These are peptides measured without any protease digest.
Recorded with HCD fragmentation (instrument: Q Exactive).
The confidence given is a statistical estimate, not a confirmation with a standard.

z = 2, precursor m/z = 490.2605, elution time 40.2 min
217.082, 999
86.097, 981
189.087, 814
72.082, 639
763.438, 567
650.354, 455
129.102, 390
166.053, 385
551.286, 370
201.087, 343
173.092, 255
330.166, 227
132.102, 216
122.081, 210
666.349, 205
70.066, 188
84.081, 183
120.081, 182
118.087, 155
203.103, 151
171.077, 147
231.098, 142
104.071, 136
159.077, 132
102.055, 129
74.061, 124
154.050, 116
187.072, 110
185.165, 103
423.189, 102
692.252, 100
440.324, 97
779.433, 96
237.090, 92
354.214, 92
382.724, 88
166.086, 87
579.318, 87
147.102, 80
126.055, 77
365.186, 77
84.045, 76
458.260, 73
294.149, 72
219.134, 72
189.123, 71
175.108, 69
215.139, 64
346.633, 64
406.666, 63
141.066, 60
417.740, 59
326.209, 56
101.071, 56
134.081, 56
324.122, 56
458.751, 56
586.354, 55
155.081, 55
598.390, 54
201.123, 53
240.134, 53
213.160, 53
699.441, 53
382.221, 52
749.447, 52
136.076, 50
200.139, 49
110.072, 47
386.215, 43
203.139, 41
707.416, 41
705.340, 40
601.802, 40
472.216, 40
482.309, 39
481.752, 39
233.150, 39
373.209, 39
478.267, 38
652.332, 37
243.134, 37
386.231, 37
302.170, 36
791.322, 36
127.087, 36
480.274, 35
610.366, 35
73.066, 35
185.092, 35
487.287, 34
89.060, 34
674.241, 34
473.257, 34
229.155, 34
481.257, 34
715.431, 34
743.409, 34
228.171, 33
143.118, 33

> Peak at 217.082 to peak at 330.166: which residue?
gap=113.084; residue=leucine or isoleucine (L/I); residue mass=113.084

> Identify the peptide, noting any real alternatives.
* SELVKVSAM(ox) 99%

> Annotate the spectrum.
[(72.08, "imm V"), (84.05, "imm E-H2O"), (84.08, "imm K-NH3"), (86.10, "imm L/I"), (102.06, "imm E"), (141.07, "int SA-H2O"), (159.08, "int SA"), (166.05, "y1+"), (173.09, "y2-CH4SO+"), (185.17, "int LV-CO"), (189.09, "a2+"), (213.16, "int LV"), (215.14, "int EL-CO"), (217.08, "b2+"), (228.17, "int VK"), (237.09, "y2+"), (243.13, "int EL"), (302.17, "a3+"), (324.12, "y3+"), (330.17, "b3+"), (382.22, "y7++"), (423.19, "y4+"), (440.32, "int LVKV"), (458.26, "parent-CH4SO++"), (481.26, "parent-H2O++"), (487.29, "y5-CH4SO+"), (551.29, "y5+"), (586.35, "y6-CH4SO+"), (650.35, "y6+"), (699.44, "y7-CH4SO+"), (763.44, "y7+")]

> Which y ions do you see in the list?
y1, y2, y3, y4, y5, y6 and y7.

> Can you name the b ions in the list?
b2 and b3.

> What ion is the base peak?
The signal at m/z 217.082 corresponds to b2+, namely the first 2 residues (SE), charge 1+.

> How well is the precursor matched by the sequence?
Computed m/z 490.2601, giving +0.9 ppm error.